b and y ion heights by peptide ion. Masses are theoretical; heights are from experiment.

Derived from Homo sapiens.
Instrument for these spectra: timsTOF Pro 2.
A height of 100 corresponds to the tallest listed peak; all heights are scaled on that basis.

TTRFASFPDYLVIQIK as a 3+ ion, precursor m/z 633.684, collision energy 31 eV
1322.735; 14 <y(11)>
1186.553; 17 <b(10)>
1088.635; 8 <y(9)>
1023.489; 37 <b(9)>
991.582; 22 <y(8)>
876.555; 13 <y(7)>
820.428; 49 <b(14)^2>
811.410; 25 <b(7)>
756.398; 3 <b(13)^2>
713.492; 22 <y(6)>
664.341; 25 <b(6)>
600.408; 33 <y(5)>
577.309; 25 <b(5)>
544.821; 100 <y(9)^2>
512.248; 28 <b(9)^2>
501.340; 33 <y(4)>
388.255; 23 <y(3)>

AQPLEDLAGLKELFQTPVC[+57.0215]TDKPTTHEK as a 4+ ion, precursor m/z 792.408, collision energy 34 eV
1513.732; 9 <y(13)>
1412.684; 48 <y(12)>
1136.631; 29 <b(11)>
1015.996; 28 <y(17)^2>
895.452; 36 <b(9)>
894.933; 100 <y(15)^2>
840.457; 41 <y(7)>
838.430; 32 <b(8)>
821.399; 58 <y(14)^2>
763.417; 43 <b(14)^2>
712.362; 36 <y(6)>
706.846; 43 <y(12)^2>
658.319; 25 <y(11)^2>
608.785; 54 <y(10)^2>
413.214; 18 <y(3)>

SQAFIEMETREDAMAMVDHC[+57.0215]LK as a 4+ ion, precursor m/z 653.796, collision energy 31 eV
1089.986; 64 <y(18)^2>
1033.444; 59 <y(17)^2>
973.459; 36 <y(8)>
903.403; 49 <y(15)^2>
902.422; 45 <y(7)>
771.382; 52 <y(6)>
588.272; 80 <y(10)^2>
557.286; 29 <y(4)>
434.203; 37 <b(4)>
420.228; 51 <y(3)>
386.195; 100 <y(6)^2>
216.098; 62 <b(2)>

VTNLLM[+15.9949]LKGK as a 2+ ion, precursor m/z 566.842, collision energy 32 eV
1033.607; 44 <y(9)>
986.570; 14 <b(9)>
932.560; 44 <y(8)>
929.549; 21 <b(8)>
818.517; 24 <y(7)>
801.454; 15 <b(7)>
705.433; 50 <y(6)>
688.370; 26 <b(6)>
592.349; 100 <y(5)>
445.313; 36 <y(4)>
428.250; 9 <b(4)>
332.229; 17 <y(3)>
315.166; 19 <b(3)>
204.134; 28 <y(2)>

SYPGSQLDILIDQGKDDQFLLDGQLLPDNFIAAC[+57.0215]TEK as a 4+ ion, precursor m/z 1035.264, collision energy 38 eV
1491.751; 18 <y(13)>
1437.232; 21 <b(26)^2>
1430.716; 6 <b(13)>
1380.690; 33 <b(25)^2>
1378.667; 34 <y(12)>
1326.155; 43 <y(23)^2>
1324.148; 52 <b(24)^2>
1265.583; 59 <y(11)>
1187.631; 19 <b(11)>
1174.094; 25 <b(21)^2>
1117.552; 33 <b(20)^2>
1074.547; 39 <b(10)>
1061.010; 27 <b(19)^2>
961.463; 34 <b(9)>
939.460; 46 <y(8)>
848.378; 37 <b(8)>
746.379; 65 <y(13)^2>
733.352; 69 <b(7)>
689.837; 51 <y(12)^2>
679.308; 45 <y(6)>
633.295; 100 <y(11)^2>
608.271; 48 <y(5)>
537.234; 56 <y(4)>

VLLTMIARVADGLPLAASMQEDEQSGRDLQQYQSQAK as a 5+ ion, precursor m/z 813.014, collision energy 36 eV
1353.792; 40 <b(13)>
1249.564; 65 <y(22)^2>
1240.708; 31 <b(12)>
1214.046; 53 <y(21)^2>
1208.591; 37 <y(10)>
1183.687; 20 <b(11)>
1178.527; 60 <y(20)^2>
1135.011; 78 <y(19)^2>
1093.564; 58 <y(9)>
1069.491; 88 <y(18)^2>
1005.462; 60 <y(17)^2>
997.623; 61 <b(9)>
980.480; 13 <y(8)>
940.940; 63 <y(16)^2>
883.427; 100 <y(15)^2>
852.421; 47 <y(7)>
817.987; 79 <b(16)^2>
754.876; 40 <y(13)^2>
724.362; 47 <y(6)>
711.360; 90 <y(12)^2>
677.400; 67 <b(13)^2>
671.416; 38 <b(6)>
620.858; 69 <b(12)^2>
558.332; 54 <b(5)>
449.781; 71 <b(8)^2>
433.241; 48 <y(4)>
427.292; 51 <b(4)>
426.714; 47 <y(7)^2>

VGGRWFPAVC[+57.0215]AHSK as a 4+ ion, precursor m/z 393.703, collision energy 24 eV
871.457; 54 <b(8)>
869.430; 26 <y(8)>
772.377; 100 <y(7)>
703.367; 44 <b(6)>
701.340; 44 <y(6)>
602.271; 52 <y(5)>
442.241; 44 <y(4)>
435.219; 88 <y(8)^2>
371.204; 63 <y(3)>

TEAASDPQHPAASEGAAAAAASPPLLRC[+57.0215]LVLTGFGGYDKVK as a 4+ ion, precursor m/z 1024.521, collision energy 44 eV
1288.207; 73 <y(25)^2>
1252.688; 46 <y(24)^2>
1217.170; 52 <y(23)^2>
1184.631; 40 <y(11)>
1181.651; 37 <y(22)^2>
1176.528; 29 <b(12)>
1146.133; 53 <y(21)^2>
1110.614; 55 <y(20)^2>
1071.547; 29 <y(10)>
1067.098; 60 <y(19)^2>
1018.572; 44 <y(18)^2>
981.943; 41 <b(22)^2>
970.499; 67 <y(9)>
938.427; 29 <b(21)^2>
913.503; 34 <y(16)^2>
913.478; 80 <y(8)>
902.908; 38 <b(20)^2>
867.390; 59 <b(19)^2>
831.871; 65 <b(18)^2>
796.353; 58 <b(17)^2>
766.409; 30 <y(7)>
760.834; 71 <b(16)^2>
725.316; 59 <b(15)^2>
696.805; 44 <b(14)^2>
632.284; 48 <b(13)^2>
592.819; 100 <y(11)^2>
575.231; 70 <b(6)>
302.135; 28 <b(3)>

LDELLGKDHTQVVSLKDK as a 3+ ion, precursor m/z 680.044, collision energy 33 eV
1021.531; 66 <b(9)>
963.021; 47 <y(17)^2>
946.510; 53 <b(17)^2>
905.507; 20 <y(16)^2>
840.986; 14 <y(15)^2>
784.444; 57 <y(14)^2>
727.902; 51 <y(13)^2>
689.419; 27 <y(6)>
590.351; 48 <y(5)>
584.329; 38 <b(5)>
509.301; 100 <y(9)^2>
471.245; 50 <b(4)>
358.161; 45 <b(3)>
262.140; 60 <y(2)>
229.118; 57 <b(2)>

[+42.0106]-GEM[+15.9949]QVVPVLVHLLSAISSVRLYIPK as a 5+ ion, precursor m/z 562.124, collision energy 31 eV
1559.952; 20 <y(14)>
1062.631; 28 <y(9)>
888.567; 73 <y(7)>
849.009; 56 <y(15)^2>
780.480; 68 <y(14)^2>
723.938; 49 <y(13)^2>
667.396; 62 <y(12)^2>
623.880; 100 <y(11)^2>
531.819; 91 <y(9)^2>
357.250; 62 <y(3)>
244.166; 34 <y(2)>

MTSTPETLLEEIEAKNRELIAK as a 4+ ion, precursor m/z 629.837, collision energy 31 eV
935.536; 26 <y(16)^2>
885.012; 35 <y(15)^2>
861.402; 52 <b(8)>
843.505; 21 <y(7)>
828.470; 29 <y(14)^2>
771.928; 45 <y(13)^2>
748.318; 13 <b(7)>
707.407; 45 <y(12)^2>
647.271; 24 <b(6)>
642.885; 66 <y(11)^2>
586.343; 37 <y(10)^2>
521.822; 100 <y(9)^2>
518.228; 35 <b(5)>
421.175; 21 <b(4)>